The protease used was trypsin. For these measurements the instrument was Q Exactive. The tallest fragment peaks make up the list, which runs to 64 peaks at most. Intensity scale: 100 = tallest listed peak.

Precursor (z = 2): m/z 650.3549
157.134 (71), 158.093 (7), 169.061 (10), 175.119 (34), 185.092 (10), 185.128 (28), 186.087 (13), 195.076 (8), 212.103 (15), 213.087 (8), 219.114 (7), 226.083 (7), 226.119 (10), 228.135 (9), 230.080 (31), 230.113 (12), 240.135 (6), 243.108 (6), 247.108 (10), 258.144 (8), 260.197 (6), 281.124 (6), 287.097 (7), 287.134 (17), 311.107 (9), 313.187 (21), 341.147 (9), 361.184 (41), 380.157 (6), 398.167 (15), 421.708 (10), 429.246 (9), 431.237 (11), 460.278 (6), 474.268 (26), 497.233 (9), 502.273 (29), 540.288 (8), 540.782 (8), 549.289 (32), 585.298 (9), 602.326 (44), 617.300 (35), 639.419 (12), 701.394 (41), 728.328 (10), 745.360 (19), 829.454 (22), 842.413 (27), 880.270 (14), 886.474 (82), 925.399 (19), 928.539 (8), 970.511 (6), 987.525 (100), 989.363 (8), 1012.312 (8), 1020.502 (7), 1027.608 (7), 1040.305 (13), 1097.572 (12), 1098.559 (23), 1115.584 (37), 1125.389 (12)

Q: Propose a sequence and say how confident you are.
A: AIQTGQVQIGER, near certain, 99%

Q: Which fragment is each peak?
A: 987.525 y_9, 886.474 y_8, 157.134 a_2, 602.326 y_5, 701.394 y_6, 361.184 y_3, 1115.584 y_10, 175.119 y_1, 549.289 y_10-H2O++, 185.128 b_2, 474.268 y_4, 1098.559 y_10-NH3, 829.454 y_7, 313.187 b_3, 287.134 y_2-NH3, 212.103 int. QT-H2O, 186.087 int. GQ, 230.113 int. QT, 1097.572 y_10-H2O, 585.298 y_5-NH3, 228.135 int. QV, 158.093 y_1-NH3

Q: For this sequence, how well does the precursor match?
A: m/z calculated: 650.3544. Resulting error: +0.8 ppm.